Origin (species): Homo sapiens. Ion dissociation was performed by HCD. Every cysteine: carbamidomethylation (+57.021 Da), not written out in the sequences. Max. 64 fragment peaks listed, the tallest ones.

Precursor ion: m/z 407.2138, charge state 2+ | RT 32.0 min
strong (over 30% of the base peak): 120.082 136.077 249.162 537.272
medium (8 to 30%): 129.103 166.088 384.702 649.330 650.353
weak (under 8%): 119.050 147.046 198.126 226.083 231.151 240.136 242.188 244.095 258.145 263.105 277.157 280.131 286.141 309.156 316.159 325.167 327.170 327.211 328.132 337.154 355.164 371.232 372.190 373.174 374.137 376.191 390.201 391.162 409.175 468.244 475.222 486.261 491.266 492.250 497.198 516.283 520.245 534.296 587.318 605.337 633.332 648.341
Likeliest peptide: YLKENF
Match confidence: confident, 98%
Competing matches: n/a
Elemental formula: C39H56N8O11 | Backbone bonds with an ion: 5 of 5 | Source protein: Apoptosis facilitator Bcl-2-like protein 14 (BCL2L14, Q9BZR8) | Location: 300-305 | Residues the ladder does not order: none
Interpreted peaks: 120.082 [immonium F] | 136.077 [immonium Y] | 166.088 [y1+] | 226.083 [internal EN-H2O] | 240.136 [internal KE-H2O] | 242.188 [internal LK] | 244.095 [internal EN] | 249.162 [a2+] | 258.145 [internal KE] | 263.105 [y2-NH3+] | 277.157 [b2+] | 280.131 [y2+] | 316.159 [b5-NH3++] | 371.232 [internal LKE] | 372.190 [internal KEN] | 391.162 [y3-H2O+] | 409.175 [y3+] | 516.283 [b4-H2O+] | 520.245 [y4-NH3+] | 534.296 [b4+] | 537.272 [y4+] | 633.332 [y5-NH3+] | 648.341 [b5+] | 650.353 [y5+]